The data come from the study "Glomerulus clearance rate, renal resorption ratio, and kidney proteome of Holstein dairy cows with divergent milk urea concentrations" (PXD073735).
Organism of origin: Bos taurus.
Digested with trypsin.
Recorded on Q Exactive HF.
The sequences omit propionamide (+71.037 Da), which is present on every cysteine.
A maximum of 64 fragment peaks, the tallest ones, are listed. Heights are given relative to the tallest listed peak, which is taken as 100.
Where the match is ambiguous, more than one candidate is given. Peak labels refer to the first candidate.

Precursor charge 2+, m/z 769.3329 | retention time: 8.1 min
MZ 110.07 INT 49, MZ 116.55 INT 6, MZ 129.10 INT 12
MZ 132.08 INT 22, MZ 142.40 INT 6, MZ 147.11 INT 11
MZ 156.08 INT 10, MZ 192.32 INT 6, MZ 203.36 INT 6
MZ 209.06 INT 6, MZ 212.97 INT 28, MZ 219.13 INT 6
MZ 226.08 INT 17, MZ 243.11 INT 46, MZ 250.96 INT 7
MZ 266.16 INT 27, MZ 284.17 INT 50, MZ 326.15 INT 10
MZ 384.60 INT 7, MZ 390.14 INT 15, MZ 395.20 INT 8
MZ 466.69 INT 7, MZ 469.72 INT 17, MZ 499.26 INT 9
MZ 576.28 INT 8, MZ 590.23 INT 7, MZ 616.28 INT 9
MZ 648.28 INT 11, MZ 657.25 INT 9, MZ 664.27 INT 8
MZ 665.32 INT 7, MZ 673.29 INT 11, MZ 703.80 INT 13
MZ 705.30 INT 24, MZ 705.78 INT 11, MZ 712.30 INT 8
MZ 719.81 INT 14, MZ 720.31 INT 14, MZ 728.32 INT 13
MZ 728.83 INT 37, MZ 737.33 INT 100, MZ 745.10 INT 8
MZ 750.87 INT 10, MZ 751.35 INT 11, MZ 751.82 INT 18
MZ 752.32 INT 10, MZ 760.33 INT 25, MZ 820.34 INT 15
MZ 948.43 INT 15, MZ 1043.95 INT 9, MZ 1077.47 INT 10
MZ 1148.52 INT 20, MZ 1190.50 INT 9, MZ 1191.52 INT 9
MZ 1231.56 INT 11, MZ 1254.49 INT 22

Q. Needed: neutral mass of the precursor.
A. Neutral mass: 1536.651 Da; formula: (m/z − 1.00728) × 2.

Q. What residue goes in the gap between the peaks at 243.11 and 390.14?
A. They sit 147.03 apart, and that matches methionine (M) with oxidation (residue mass 147.04).

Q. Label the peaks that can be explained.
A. 147.11 is y1, 284.17 is y2, 576.28 is y4, 820.34 is y6, 948.43 is y7, 1077.47 is y8, 1148.52 is y9, 648.28 is y10++, 712.30 is y11++, 243.11 is b2, 390.14 is b3, 590.23 is b5, 1254.49 is b10, 129.10 is y1-H2O, 266.16 is y2-H2O, 395.20 is y3-H2O, 1231.56 is y10-CH4SO, 616.28 is y10-CH4SO++, 703.80 is y11-NH3++, 226.08 is b2-NH3, 326.15 is b3-CH4SO, 1190.50 is b10-CH4SO, 737.33 is precursor-CH4SO++, 760.33 is precursor-H2O++, 110.07 is H immonium

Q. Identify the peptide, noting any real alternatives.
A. NQM(+15.99)AEKDEYEHK
Posterior probability: 0.99

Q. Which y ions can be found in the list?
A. y1, y2, y4, y6, y7, y8, y9, y10 and y11.

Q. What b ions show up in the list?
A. b2, b3, b5 and b10.

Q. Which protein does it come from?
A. Heat shock-related 70 kDa protein 2 (HSPA2, P34933), residues 587 to 598.